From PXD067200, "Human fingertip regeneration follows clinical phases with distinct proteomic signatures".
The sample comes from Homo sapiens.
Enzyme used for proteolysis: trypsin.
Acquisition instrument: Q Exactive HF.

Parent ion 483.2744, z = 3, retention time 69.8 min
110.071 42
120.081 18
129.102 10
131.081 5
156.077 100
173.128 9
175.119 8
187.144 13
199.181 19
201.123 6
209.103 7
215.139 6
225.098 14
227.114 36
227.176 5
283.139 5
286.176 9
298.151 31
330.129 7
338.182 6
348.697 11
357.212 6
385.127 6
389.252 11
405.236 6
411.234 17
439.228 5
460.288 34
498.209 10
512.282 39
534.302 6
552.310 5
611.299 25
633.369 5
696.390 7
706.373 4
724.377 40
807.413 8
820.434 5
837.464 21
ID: LLSHC(cam)LLVTLAAH
Confidence: 99%
Mods: carbamidomethylation on C5
Formula: C65H110N18O17S
Calculated monoisotopic mass: 1446.8017 Da
Matched intensity: 76%
Bonds covered: 9 of 12
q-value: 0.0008
Protein match: Hemoglobin subunit alpha (HBA1, P69905)
Precursor neutral mass: 1446.801 Da
Cleavage: one end was not made by the enzyme
Fragment matches: 110.07: immonium H | 156.08: y1 | 173.13: int LS-CO | 187.14: int TL-CO | 199.18: a2 | 201.12: int LS | 209.10: y2-H2O | 215.14: int TL | 225.10: int SH | 227.11: y2 | 227.18: b2 | 286.18: int TLA | 298.15: y3 | 338.18: int LSH | 357.21: int TLAA | 385.13: int SHC(cam) | 411.23: y4 | 498.21: int LSHC(cam) | 512.28: y5 | 611.30: b5 | 696.39: a6 | 706.37: b6-H2O | 724.38: b6 | 837.46: b7